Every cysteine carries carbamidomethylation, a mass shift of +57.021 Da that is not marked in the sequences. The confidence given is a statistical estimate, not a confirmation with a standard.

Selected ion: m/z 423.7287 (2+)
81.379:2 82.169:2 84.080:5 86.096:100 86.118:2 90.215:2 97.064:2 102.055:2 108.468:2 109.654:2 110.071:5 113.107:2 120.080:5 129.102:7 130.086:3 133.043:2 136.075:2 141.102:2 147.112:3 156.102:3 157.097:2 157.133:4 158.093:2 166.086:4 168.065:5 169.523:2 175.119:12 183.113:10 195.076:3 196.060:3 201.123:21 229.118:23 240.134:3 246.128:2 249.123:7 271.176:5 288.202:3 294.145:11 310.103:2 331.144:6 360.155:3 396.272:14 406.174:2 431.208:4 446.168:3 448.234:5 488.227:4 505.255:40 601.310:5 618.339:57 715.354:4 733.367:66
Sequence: IDLGCIR
Match probability: 99%
Not ruled out: none
Chemical formula: C35H63N11O11S | Intensity explained: 74% | Precursor neutral mass: 845.443 Da
Assignments: 86.096: Imm-L/I, 133.043: Imm-C(cam), 158.093: y1-NH3, 175.119: y1, 201.123: a2, 229.118: b2, 271.176: y2-NH3, 288.202: y2, 331.144: internal-LGC, 431.208: y3-NH3, 446.168: internal-DLGC, 448.234: y3, 488.227: y4-NH3, 505.255: y4, 601.310: y5-NH3, 618.339: y5, 715.354: y6-H2O, 733.367: y6

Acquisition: Sampled organism(s): Prevotella intermedia ATCC 25611 = DSM 20706. Sample details: strain: ATCC 25611. The peptides come from proteins digested with trypsin. Acquired on Orbitrap Fusion Lumos.